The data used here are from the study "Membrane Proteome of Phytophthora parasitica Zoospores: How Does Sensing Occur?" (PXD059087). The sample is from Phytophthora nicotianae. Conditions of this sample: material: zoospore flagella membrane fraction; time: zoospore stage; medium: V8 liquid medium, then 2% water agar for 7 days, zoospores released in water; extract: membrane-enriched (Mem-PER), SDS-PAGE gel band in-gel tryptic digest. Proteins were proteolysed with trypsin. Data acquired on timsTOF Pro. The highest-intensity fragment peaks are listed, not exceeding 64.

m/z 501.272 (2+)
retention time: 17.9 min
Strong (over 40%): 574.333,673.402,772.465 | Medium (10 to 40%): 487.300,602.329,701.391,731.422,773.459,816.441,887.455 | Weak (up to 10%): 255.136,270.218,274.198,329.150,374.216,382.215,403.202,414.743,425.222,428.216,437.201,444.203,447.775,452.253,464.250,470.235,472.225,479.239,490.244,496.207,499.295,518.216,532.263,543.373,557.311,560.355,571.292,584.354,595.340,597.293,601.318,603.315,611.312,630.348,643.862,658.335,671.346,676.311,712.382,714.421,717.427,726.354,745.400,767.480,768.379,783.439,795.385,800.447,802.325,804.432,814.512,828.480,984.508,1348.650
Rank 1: DNVVSIAAGR
Match probability: 99%
Close rivals: none
PTMs: none
Theoretical neutral mass: 1000.5302 Da
Explained intensity: 45%
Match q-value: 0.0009
Residues whose order the peaks leave open: D1-N2, A7-R10
Fragment matches:
y(4)	374.22
y(5)	487.30
y(6)	574.33
y(7)	673.40
y(8)	772.47
b(3)	329.15
b(4)	428.22
y(6)-NH3	557.31
b(6)-NH3	611.31